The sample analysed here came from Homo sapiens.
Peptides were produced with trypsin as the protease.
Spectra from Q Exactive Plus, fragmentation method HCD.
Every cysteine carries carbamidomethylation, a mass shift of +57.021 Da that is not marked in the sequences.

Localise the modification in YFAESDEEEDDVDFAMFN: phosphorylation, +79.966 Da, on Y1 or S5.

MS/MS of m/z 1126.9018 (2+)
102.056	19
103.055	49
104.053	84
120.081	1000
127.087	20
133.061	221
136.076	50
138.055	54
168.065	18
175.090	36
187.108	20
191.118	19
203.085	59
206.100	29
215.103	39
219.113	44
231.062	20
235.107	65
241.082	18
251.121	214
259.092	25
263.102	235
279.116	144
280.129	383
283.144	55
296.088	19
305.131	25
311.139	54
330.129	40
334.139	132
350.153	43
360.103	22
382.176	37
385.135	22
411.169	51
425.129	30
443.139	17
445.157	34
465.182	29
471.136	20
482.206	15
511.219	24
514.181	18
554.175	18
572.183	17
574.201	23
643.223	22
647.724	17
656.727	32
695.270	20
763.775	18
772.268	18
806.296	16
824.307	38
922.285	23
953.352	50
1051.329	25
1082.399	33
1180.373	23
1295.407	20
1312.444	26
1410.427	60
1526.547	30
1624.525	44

The evidence from b2+ at 311.139, b3+ at 382.176 and b4+ at 511.219 fits S5 and not Y1. The site is S5, that is, YFAES(ph)DEEEDDVDFAMFN.

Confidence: very strong, 99%
Peak annotations:
m/z 102.056: E immonium
m/z 104.053: M immonium
m/z 120.081: F immonium
m/z 133.061: y1+
m/z 136.076: Y immonium
m/z 175.090: internal AM-CO
m/z 187.108: internal DV-CO
m/z 191.118: internal FA-CO
m/z 203.085: internal AM
m/z 215.103: internal DV
m/z 219.113: internal FA
m/z 231.062: internal DD
m/z 241.082: internal EE-H2O
m/z 251.121: internal MF-CO
m/z 259.092: internal EE
m/z 263.102: y2-NH3+
m/z 279.116: internal MF
m/z 280.129: y2+
m/z 283.144: a2+
m/z 311.139: b2+
m/z 330.129: internal DDV
m/z 334.139: internal DFA
m/z 350.153: internal FAM
m/z 360.103: internal EDD
m/z 382.176: b3+
m/z 411.169: y3+
m/z 445.157: internal DDVD
m/z 465.182: y4-NH3+
m/z 482.206: y4+
m/z 511.219: b4+
m/z 695.270: b6-H3PO4+
m/z 824.307: b7-H3PO4+
m/z 922.285: b7+
m/z 953.352: b8-H3PO4+
m/z 1051.329: b8+
m/z 1082.399: b9-H3PO4+
m/z 1180.373: b9+
m/z 1295.407: b10+
m/z 1312.444: b11-H3PO4+
m/z 1410.427: b11+
m/z 1526.547: b13-H3PO4+
m/z 1624.525: b13+